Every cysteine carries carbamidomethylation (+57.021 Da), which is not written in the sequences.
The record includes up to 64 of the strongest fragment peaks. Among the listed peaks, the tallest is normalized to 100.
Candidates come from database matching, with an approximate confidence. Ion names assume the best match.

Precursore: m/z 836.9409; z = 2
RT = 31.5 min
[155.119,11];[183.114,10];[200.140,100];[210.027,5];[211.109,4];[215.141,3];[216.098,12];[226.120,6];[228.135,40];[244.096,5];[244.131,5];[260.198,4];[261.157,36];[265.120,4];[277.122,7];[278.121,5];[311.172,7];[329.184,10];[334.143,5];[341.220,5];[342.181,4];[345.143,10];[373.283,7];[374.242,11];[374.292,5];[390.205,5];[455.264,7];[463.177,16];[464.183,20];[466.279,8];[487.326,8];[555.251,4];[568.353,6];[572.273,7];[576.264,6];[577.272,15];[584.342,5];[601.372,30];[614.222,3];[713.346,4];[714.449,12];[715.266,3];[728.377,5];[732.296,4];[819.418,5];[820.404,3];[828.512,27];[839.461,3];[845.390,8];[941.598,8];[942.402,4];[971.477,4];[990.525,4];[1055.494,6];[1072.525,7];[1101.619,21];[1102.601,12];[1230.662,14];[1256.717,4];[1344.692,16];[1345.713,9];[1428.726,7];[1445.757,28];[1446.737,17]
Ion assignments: 200.14 = a2+ | 211.11 = b2-NH3+ | 215.14 = internal IT | 216.10 = internal TN | 228.14 = b2+ | 244.10 = internal NE | 244.13 = y2-NH3+ | 261.16 = y2+ | 311.17 = b3-H2O+ | 329.18 = b3+ | 341.22 = internal INI | 342.18 = internal NIN | 345.14 = internal TNE | 374.24 = y3+ | 455.26 = internal ININ | 487.33 = y4+ | 555.25 = b5-NH3+ | 572.27 = b5+ | 584.34 = y5-NH3+ | 601.37 = y5+ | 714.45 = y6+ | 715.27 = b6-NH3+ | 732.30 = b6+ | 828.51 = y7+ | 845.39 = b7+ | 941.60 = y8+ | 942.40 = b8-NH3+ | 1055.49 = b9-NH3+ | 1072.53 = b9+ | 1101.62 = y9+ | 1230.66 = y10+ | 1344.69 = y11+ | 1428.73 = y12-NH3+ | 1445.76 = y12+
Suggested sequence: NITNECININLINK
Match confidence: 99%
Competing matches: -
Modified residues: only the fixed ones
Chemical formula: C70H121N21O24S
Share of listed intensity explained: 69%
Cleavages seen: 11 of 13

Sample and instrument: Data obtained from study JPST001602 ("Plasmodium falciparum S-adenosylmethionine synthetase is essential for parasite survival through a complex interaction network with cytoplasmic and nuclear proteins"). Experimental condition: organism: Plasmodium falciparum; strain: NF54; extract: streptavidin pull-down of biotinylated proteins; method: nanoLC-MS/MS Orbitrap Exploris 480 DDA positive mode. Digestion protease: trypsin. Fragmentation used: HCD.